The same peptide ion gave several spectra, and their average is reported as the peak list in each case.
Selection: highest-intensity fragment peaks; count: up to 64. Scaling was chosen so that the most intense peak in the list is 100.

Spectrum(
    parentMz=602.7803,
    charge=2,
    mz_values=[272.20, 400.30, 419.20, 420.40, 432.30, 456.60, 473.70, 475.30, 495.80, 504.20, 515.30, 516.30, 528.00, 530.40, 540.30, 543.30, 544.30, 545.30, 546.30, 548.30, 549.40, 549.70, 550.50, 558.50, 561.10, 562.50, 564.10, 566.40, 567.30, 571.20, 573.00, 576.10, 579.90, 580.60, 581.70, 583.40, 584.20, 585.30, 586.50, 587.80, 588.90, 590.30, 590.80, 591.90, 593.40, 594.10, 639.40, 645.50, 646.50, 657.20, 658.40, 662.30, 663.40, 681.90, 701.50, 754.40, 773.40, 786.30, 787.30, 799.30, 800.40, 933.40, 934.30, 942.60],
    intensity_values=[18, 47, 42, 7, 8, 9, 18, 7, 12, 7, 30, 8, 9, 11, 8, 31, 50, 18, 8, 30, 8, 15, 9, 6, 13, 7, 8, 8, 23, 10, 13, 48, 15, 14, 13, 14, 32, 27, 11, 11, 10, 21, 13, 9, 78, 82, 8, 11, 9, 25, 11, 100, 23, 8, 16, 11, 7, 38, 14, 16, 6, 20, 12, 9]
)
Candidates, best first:
- Q[-17.0265]FFHNEFPR (confident, 99%)
Modifications: cyclisation to pyroglutamate on Q1 | Molecular formula: C58H73N15O14 | Monoisotopic mass: 1203.5461 Da | Bonds covered: 6 of 8 | Order taken from the database: Q1-F2, P8-R9
What each peak is: y2 (272.20), y6²⁺ (400.30), y3 (419.20), y3 M+1 (420.40), y7²⁺ (473.70), b4 (543.30), y4 (548.30), y4 M+1 (549.40), p-H2O²⁺ (594.10), b5 (657.20), y5 (662.30), y5 M+1 (663.40), b6 (786.30), b6 M+1 (787.30), y6 (799.30), y6 M+1 (800.40), b7 (933.40), b7 M+1 (934.30)

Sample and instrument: The sample derives from Schizosaccharomyces pombe. Fragmented using CID. Fragment m/z values are accurate only to about 0.5.